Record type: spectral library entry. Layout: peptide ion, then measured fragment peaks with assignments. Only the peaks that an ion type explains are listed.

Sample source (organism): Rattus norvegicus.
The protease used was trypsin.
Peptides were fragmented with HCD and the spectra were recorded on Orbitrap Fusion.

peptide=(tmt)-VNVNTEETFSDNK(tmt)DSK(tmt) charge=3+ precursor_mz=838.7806
120.081 4 immonium F
186.124 7 internal NV-CO
214.119 3 internal NV
230.170 100 cleaved tag
301.244 14 a1
329.239 14 b1
376.277 12 y1
415.287 5 a2
443.282 23 b2
463.308 22 y2
514.356 9 a3
525.323 10 y5++
542.351 10 b3
578.336 6 y3
656.394 7 b4
757.441 4 b5
886.484 4 b6
1015.524 4 b7
Posterior probability: 99%

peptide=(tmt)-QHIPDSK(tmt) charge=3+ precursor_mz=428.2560
185.092 8 internal PD-CO
213.087 5 internal PD
230.170 66 cleaved tag
248.147 4 b2++
330.234 33 a1
338.198 3 y4++
358.229 100 b1
376.276 26 y1
463.308 54 y2
467.293 45 a2
495.288 69 b2
560.324 4 y3-H2O
578.335 42 y3
580.377 4 a3
675.387 23 y4
Posterior probability: 99%

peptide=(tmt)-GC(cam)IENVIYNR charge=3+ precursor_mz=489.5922
136.076 18 immonium Y
158.092 9 y1-NH3
175.119 31 y1
230.170 49 cleaved tag
272.135 19 y2-NH3
287.192 14 b1
289.162 9 y2
419.228 33 a2
435.199 13 y3-NH3
447.223 100 b2
452.225 59 y3
532.312 36 a3
560.307 44 b3
565.309 63 y4
661.354 13 a4
664.378 12 y5
689.349 44 b4
775.397 9 a5
778.421 15 y6
803.392 47 b5
Posterior probability: 99%

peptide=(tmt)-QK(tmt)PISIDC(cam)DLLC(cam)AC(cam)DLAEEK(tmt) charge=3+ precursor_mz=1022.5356
133.043 6 immonium C(cam)
230.170 100 cleaved tag
330.233 5 a1
358.229 10 b1
358.247 10 b2++
376.277 27 y1
463.315 5 b4++
505.319 15 y2
506.832 17 b5++
620.888 26 b7++
634.361 9 y3
705.401 6 y4
749.906 6 b9-NH3++
758.418 44 b9++
Posterior probability: 99%

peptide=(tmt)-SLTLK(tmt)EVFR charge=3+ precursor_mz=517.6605
120.081 28 immonium F
158.092 13 y1-NH3
175.119 73 y1
230.170 90 cleaved tag
305.161 16 y2-NH3
317.203 19 b1
322.187 9 y2
421.256 27 y3
430.287 18 b2
501.343 44 b5++
513.324 10 b3-H2O
531.335 23 b3
565.864 100 b6++
615.398 32 b7++
617.891 15 y8++
Posterior probability: 99%